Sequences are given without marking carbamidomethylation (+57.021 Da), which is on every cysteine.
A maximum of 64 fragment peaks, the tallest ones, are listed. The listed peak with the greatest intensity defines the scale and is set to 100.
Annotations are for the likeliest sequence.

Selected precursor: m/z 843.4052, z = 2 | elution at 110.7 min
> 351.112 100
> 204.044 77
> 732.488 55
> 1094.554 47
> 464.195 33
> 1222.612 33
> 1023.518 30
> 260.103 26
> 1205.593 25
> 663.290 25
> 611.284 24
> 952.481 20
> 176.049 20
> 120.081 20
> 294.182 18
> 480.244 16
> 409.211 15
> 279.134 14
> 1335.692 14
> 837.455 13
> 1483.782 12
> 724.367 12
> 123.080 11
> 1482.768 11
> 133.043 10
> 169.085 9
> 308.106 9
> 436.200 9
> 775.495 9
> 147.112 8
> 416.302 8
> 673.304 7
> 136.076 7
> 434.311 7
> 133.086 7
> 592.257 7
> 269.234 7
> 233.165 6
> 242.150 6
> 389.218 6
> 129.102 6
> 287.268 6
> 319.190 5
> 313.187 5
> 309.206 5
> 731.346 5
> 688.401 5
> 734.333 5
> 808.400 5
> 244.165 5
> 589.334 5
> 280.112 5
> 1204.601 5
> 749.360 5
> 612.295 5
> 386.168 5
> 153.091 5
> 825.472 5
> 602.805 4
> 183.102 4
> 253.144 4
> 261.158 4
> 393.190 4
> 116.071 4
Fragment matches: y1 at 147.112, y2 at 294.182, y3 at 409.211, y4 at 480.244, y5 at 611.284, y6 at 724.367, y7 at 837.455, y8 at 952.481, y9 at 1023.518, y10 at 1094.554, y11 at 1222.612, y12 at 1335.692, y13 at 1482.768, b1 at 204.044, b2 at 351.112, b3 at 464.195, b4 at 592.257, b5 at 663.290, b6 at 734.333, y1-H2O at 129.102, y11-H2O at 1204.601, y11-NH3 at 1205.593, y11-H2O^2 at 602.805, a1 at 176.049, a3 at 436.200, internal FI-CO at 233.165, internal IQ at 242.150, internal FI at 261.158, internal IQA at 313.187, internal QAAD at 386.168, internal FIQ at 389.218, immonium F at 120.081, immonium C(cam) at 133.043, y13 M+1 at 1483.782
Rank 1: (carb)-CFIQAADLLMADFK [99%]
Chemical formula: C75H116N18O22S2 | Monoisotopic mass: 1684.7953 Da | Share of listed intensity explained: 72% | Backbone bonds with an ion: 13 of 13 | Precursor neutral mass: 1684.796 Da | Residues the ladder does not order: none

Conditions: The sample derives from Homo sapiens. Sample details: strain: U2OS; treatment: untreated; time: 0 h; extract: His10-SUMO-2 conjugate purification (denaturing). The peptides come from proteins digested with trypsin. Fragmentation method: HCD.